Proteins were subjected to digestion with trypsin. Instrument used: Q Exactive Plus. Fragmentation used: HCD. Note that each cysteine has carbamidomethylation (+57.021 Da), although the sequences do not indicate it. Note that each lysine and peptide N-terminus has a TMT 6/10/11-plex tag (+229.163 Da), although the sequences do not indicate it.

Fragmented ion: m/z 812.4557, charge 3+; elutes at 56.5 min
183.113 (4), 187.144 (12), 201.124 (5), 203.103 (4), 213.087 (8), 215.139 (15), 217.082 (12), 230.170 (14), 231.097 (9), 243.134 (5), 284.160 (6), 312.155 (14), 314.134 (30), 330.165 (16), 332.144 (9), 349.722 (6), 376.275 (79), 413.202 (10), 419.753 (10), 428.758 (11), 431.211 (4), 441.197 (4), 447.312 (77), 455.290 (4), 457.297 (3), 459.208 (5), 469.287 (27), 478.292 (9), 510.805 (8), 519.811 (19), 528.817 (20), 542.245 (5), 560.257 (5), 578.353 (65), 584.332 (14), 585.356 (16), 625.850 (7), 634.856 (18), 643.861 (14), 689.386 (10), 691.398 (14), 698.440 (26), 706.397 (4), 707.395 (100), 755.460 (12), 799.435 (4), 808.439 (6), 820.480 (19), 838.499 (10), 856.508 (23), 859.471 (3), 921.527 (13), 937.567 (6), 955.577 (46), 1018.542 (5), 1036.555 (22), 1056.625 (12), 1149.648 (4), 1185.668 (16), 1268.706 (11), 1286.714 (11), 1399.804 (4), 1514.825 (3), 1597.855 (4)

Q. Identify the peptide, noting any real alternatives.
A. LNQIGTVTETLDTIEMAK
Probability: 99%

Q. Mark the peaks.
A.
y1: 376.275
y2: 447.312
y3: 578.353
y4: 707.395
y5: 820.480
y6: 921.527
y7: 1036.555
y8: 1149.648
y9²⁺: 625.850
b2: 457.297
b3: 585.356
b4: 698.440
b5: 755.460
b6: 856.508
b7: 955.577
b8: 1056.625
b9: 1185.668
b10: 1286.714
b11: 1399.804
b12: 1514.825
y4-H2O: 689.386
y7-H2O: 1018.542
b6-H2O: 838.499
b7-H2O: 937.567
b10-H2O: 1268.706
b13-H2O: 1597.855
int TV-H2O: 183.113
int TL-CO: 187.144
int TV: 201.124
int TE-CO: 203.103
int TE-H2O: 213.087
int TL: 215.139
int DT: 217.082
int TE: 231.097
int IE: 243.134
int VTE-H2O: 312.155
int TET-H2O: 314.134
int VTE: 330.165
int TET: 332.144
int TVTE: 431.211
int ETLD: 459.208
intact tag: 230.170

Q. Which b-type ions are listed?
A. b2, b3, b4, b5, b6, b7, b8, b9, b10, b11 and b12.

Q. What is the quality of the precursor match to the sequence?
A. The m/z calculates to 812.4538, so the error is +2.4 ppm.